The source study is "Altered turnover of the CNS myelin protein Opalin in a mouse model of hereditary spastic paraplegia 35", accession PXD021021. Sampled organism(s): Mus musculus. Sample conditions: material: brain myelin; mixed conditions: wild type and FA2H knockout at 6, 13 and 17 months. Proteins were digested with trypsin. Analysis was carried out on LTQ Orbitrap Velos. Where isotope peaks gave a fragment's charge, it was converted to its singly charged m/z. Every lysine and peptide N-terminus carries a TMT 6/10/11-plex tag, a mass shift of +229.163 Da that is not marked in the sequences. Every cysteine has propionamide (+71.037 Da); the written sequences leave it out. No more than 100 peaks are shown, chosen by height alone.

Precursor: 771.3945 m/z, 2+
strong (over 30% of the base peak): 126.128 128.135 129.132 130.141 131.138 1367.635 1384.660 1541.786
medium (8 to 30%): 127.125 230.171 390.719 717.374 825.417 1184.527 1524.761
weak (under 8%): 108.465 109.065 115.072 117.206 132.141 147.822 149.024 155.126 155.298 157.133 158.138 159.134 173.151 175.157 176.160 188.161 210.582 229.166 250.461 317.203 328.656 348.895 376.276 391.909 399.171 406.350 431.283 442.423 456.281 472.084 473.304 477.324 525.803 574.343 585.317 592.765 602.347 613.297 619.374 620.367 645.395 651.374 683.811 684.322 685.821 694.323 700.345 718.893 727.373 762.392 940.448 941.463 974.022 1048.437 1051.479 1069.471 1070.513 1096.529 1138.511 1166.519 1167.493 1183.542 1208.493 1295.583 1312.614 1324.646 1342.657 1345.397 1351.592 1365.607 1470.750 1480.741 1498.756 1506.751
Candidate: SREDCCTK - high
Modified residues: only the fixed ones; Molecular formula: C56[13C]8H110N16[15N]2O21S2; Theoretical neutral mass: 1540.7743 Da; Cleavages seen: 7 of 7; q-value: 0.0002; Residues whose order the peaks leave open: none
Marked peaks: 126.128: reporter ion | 127.125: reporter ion | 128.135: reporter ion | 129.132: reporter ion | 130.141: reporter ion | 131.138: reporter ion | 132.141: reporter ion 13C | 230.171: cleaved tag | 317.203: b1 | 376.276: y1 | 456.281: b2-NH3 | 473.304: b2 | 477.324: y2 | 585.317: b3-NH3 | 602.347: b3 | 613.297: y7(2+) | 651.374: y3 | 700.345: b4-NH3 | 717.374: b4 | 762.392: precursor-H2O(2+) | 825.417: y4 | 940.448: y5 | 1048.437: b6-NH3 | 1051.479: y6-H2O | 1166.519: b7 | 1541.786: precursor